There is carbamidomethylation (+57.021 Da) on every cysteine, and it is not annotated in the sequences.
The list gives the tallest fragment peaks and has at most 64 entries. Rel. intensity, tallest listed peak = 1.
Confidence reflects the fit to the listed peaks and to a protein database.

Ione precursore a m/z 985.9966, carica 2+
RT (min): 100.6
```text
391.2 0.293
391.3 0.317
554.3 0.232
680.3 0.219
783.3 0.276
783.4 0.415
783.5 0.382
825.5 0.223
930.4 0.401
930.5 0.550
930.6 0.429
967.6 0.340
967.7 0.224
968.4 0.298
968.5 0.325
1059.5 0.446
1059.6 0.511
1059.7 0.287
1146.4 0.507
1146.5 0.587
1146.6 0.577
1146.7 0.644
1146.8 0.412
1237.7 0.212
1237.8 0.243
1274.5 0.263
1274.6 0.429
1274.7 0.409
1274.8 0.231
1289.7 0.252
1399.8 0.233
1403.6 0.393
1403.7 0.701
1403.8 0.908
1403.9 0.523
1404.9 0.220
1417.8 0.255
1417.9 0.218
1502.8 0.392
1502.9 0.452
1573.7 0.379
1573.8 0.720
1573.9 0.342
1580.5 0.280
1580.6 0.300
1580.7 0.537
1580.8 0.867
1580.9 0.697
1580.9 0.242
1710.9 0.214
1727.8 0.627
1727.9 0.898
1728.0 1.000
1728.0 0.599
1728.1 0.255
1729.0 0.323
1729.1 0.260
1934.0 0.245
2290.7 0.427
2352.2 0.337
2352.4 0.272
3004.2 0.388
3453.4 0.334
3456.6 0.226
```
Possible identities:
#1 GNIIAVEQSEFTQYFPK (99%)
Monoisotopic mass: 1969.9785 Da
Matched intensity: 32%
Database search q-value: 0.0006
Source protein: Glycerol kinase (glpK, Q6MTY7)
Peak identities:
391.3 y3
554.3 y4
680.3 b7-NH3
783.4 y6
825.5 b8
930.5 y7
1059.6 y8
1146.7 y9
1274.6 y10
1289.7 b12
1399.8 b13-H2O
1403.8 y11
1417.8 b13
1502.9 y12
1573.8 y13
1580.8 b14
1710.9 b15-NH3
1728.0 b15

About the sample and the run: Species listed for the study: Mycoplasmoides genitalium G37 and Mycoplasma mycoides subsp. capri str. GM12. Stationary-phase cells grown in SP4 with maltose, PBS-washed, osmotically lysed, membranes pelleted at 36,000 x g; Rapigest, reduction/alkylation, trypsin/Lys-C digest, C18 cleanup; nanoLC C18 on Orbitrap Velos Pro, top-18 CID DDA. Recorded for this sample: strain: JCVI-Syn3A; material: membrane-enriched cell fraction; genotype: synthetic minimal genome; medium: SP4 medium with 3 mg/mL maltose; time: stationary phase; extract: trypsin/Lys-C digest, C18 cleanup. Cleavage enzyme: trypsin. The spectra were recorded on LTQ Orbitrap Velos Pro. The fragment scans are low resolution (about ±0.5 m/z).